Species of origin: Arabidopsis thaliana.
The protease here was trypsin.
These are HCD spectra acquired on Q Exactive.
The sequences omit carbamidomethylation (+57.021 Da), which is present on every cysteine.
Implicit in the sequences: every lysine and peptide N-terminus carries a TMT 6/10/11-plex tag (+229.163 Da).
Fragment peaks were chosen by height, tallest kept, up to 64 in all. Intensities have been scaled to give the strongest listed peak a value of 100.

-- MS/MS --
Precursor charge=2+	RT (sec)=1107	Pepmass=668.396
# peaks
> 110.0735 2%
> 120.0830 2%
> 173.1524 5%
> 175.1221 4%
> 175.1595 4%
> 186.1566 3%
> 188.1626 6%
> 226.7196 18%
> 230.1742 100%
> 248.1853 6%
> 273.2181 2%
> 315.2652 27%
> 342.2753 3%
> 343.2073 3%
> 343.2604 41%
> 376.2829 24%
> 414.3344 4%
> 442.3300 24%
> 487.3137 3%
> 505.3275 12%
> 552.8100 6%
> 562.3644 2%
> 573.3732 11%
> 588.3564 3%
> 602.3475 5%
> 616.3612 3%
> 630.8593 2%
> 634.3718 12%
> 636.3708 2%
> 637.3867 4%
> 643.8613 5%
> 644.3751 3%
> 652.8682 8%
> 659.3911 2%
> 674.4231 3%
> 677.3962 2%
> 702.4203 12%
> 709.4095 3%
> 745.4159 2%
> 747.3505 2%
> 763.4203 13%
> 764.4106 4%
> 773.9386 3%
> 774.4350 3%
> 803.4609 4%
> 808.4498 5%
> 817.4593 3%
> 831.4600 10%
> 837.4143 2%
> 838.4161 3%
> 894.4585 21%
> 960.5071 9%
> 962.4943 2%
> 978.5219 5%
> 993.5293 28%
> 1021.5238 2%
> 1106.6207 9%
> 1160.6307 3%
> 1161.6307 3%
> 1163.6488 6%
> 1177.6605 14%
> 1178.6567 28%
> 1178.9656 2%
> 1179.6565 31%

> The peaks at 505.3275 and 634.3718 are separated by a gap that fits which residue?
The two peaks differ by 129.0443; this matches glutamate (E), residue mass 129.0426.

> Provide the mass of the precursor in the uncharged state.
(m/z − 1.00728) × 2 = 1334.777 Da.

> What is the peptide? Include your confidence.
IVMEEEK, probability 99%

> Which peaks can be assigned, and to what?
ion	m/z
whole tag	230.1742
a1	315.2652
b1	343.2604
y1	376.2829
a2	414.3344
b2	442.3300
y2-H2O	487.3137
y2	505.3275
b3	573.3732
y3-H2O	616.3612
y3	634.3718
precursor-H2O++	659.3911
a4	674.4231
b4	702.4203
y4-H2O	745.4159
y4	763.4203
y4 M+1	764.4106
a5	803.4609
b5	831.4600
y5	894.4585
b6	960.5071
y6	993.5293

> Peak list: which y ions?
y1, y2, y3, y4, y5 and y6.